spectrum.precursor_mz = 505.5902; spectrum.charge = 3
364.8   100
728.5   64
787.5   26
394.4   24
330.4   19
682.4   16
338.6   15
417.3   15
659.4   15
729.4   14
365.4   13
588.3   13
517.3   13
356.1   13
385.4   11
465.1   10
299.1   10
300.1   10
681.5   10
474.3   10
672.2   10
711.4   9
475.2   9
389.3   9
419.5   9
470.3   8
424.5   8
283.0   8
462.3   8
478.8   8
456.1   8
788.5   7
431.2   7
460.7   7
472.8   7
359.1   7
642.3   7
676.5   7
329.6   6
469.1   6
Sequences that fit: {"TAEK(carb)DAQPNQTLR": "fair, 75%", "(carb)-TAEKDAQPNQTLR": "speculative, 10%"}
Neutral mass: 1513.749 Da
Peak assignments (best match): y6 2+ = 364.8, y6 = 728.5, b7 = 787.5, b7 2+ = 394.4, b6 2+ = 330.4, b6 = 659.4, y6 iso1 = 729.4, b5 = 588.3, y4 = 517.3, b7-H2O 2+ = 385.4, y11 2+ = 672.2, y3 = 389.3, b7 iso1 = 788.5, b6-NH3 = 642.3

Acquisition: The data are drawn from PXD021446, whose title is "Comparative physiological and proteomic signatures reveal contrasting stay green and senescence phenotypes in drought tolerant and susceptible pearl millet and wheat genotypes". The study's record names Triticum aestivum and [Pennisetum] glaucum subsp. monodii. Sample conditions: extract: total protein, SDS-PAGE pre-fractionated, in-gel tryptic digest. Protein digestion was performed with trypsin. MS instrument: LTQ Orbitrap Elite | fragmentation: CID. Low-resolution MS/MS; allow 0.5 m/z on fragment masses.